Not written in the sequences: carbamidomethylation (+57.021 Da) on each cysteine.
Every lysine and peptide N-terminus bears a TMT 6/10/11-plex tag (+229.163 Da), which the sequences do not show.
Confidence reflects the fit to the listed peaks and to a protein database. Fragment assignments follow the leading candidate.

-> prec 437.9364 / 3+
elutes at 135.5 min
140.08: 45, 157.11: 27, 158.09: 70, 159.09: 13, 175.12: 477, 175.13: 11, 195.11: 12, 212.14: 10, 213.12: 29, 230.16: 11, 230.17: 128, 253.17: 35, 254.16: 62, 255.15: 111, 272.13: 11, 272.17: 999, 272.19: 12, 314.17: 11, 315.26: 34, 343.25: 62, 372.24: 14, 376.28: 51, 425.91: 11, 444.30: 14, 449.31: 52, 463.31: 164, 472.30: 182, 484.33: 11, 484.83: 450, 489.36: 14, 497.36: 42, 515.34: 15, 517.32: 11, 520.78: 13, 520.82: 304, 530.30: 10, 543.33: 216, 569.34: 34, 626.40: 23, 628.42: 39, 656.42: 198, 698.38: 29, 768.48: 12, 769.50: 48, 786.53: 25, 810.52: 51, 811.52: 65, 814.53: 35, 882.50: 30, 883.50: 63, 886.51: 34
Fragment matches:
y1 175.12
y2 272.17
b1 343.25
b2 472.30
b3 543.33
b4 656.42
b5 769.50
b6(2+) 463.31
b7(2+) 520.82
b8(2+) 569.34
y1-H2O 157.11
y1-NH3 158.09
y2-H2O 254.16
y2-NH3 255.15
a1 315.26
a2 444.30
a3 515.34
a4 628.42
int. RD 272.13
int. EAL 314.17
whole tag 230.17
Potential peptides:
* LEALIRDPR	near certain
Error: +0.0 ppm; Share of listed intensity explained: 72%; Bond coverage: 8 of 8; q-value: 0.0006; Source protein: Rho-associated protein kinase 2 (ROCK2, O75116); Residues: 30-38; Organism: Homo sapiens; Precursor neutral mass: 1310.787 Da; Stretches of unproven order: none

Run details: Taxonomy: Homo sapiens. Sample details: material: lung tissue; clinical group: never-smoker lung adenocarcinoma without EGFR or ALK alteration; extract: tryptic peptides, high-pH reversed-phase fraction, global proteome; fraction: 14. The digestion used trypsin. Mass spectrometer: Q Exactive. Fragmentation method: HCD.